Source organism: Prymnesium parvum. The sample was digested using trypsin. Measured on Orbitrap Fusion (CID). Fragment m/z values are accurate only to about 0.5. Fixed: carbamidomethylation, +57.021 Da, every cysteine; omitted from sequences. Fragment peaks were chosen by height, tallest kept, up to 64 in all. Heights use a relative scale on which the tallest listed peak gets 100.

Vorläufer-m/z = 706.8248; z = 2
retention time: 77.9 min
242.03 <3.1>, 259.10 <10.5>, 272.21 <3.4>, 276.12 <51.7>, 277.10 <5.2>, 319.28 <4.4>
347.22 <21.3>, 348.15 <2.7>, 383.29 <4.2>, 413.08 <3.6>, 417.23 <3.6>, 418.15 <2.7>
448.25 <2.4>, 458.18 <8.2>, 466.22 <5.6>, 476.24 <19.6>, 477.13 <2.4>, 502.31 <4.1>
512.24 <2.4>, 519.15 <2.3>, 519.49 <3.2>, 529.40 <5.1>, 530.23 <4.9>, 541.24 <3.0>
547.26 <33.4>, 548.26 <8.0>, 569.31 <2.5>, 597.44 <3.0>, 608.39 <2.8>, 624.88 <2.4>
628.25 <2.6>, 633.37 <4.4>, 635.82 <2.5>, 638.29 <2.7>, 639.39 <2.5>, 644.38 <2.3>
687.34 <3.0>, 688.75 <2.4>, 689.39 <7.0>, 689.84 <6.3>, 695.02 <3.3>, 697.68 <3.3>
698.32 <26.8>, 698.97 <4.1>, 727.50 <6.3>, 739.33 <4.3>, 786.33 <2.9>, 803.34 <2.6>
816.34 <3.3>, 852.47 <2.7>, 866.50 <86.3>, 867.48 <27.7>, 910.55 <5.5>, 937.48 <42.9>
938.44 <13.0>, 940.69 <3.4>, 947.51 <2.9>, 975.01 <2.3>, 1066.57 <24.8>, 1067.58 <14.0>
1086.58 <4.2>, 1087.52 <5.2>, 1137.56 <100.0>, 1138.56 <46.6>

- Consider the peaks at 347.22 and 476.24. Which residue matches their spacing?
  The residue mass of glutamate (E) is 129.04, which matches the gap of 129.02.

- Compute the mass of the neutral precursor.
  It is 1411.635 Da, since (m/z − 1.00728) × 2 gives that value.

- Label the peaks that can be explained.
  1137.56	y11
866.50	y8
276.12	b2
1138.56	y11+i
937.48	y9
547.26	b5
867.48	y8+i
1066.57	y10
347.22	b3
476.24	b4
1067.58	y10+i
938.44	y9+i
259.10	b2-NH3
458.18	b4-H2O
548.26	b5+i
466.22	y4
529.40	b5-H2O
633.37	y12^2
816.34	b8
687.34	a7
597.44	y5
947.51	b9
569.31	y11^2
477.13	b4+i
644.38	b6

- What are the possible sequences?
  FQAEAPATMFGDK
Est. probability: 99%

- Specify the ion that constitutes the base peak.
  The signal at m/z 1137.56 corresponds to y11, namely the last 11 residues (AEAPATMFGDK), charge 1+.

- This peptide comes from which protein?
  Attractin/MKLN-like beta-propeller domain-containing protein (AB1Y20_010419, A0AB34IQQ6), residues 114 to 126.

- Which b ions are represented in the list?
  b2, b3, b4, b5, b6, b8 and b9.